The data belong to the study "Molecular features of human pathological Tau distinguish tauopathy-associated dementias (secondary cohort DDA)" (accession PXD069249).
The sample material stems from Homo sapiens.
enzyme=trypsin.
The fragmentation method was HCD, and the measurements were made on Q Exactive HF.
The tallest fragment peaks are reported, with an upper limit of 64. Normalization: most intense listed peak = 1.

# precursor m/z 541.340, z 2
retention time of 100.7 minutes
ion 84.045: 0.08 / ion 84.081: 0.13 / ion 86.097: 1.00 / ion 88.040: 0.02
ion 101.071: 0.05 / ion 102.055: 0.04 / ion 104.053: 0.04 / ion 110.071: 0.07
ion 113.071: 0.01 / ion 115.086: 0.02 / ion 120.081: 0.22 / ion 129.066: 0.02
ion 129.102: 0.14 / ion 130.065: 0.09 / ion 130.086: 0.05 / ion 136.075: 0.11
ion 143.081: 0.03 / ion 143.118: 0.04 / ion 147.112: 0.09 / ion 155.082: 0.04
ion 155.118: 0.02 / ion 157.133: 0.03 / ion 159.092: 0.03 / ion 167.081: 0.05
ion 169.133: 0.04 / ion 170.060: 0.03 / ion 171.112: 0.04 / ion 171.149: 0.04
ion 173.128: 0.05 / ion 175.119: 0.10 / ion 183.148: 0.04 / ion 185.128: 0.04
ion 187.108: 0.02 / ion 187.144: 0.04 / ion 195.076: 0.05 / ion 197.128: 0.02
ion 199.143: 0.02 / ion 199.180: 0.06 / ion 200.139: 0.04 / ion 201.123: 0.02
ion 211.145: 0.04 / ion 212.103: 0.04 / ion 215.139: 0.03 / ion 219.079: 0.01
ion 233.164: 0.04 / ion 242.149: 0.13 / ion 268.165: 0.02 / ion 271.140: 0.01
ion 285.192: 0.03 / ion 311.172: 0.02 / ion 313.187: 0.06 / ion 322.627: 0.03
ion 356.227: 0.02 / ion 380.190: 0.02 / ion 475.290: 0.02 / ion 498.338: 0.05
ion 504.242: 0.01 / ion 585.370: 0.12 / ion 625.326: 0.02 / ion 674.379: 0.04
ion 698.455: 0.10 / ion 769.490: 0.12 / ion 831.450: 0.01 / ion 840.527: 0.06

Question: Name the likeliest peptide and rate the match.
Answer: {"AGLAALSPLLR": 0.99}

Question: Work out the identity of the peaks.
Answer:
imm L/I 86.097
a2 101.071
internal AA-CO 115.086
b2 129.066
internal AA 143.081
internal GL-CO 143.118
internal LA-CO 157.133
internal GL 171.112
internal LS-CO 173.128
y1 175.119
internal PL-CO 183.148
internal LA 185.128
internal LS 201.123
internal PL 211.145
b3 242.149
a4 285.192
b4 313.187
y4 498.338
y5 585.370
y6 698.455
y7 769.490
y8 840.527

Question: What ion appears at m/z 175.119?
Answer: That peak, m/z 175.119, is y1: the last residue (R), charge 1+.

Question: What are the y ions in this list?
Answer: y1, y4, y5, y6, y7 and y8.

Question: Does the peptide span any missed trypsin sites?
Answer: No, none.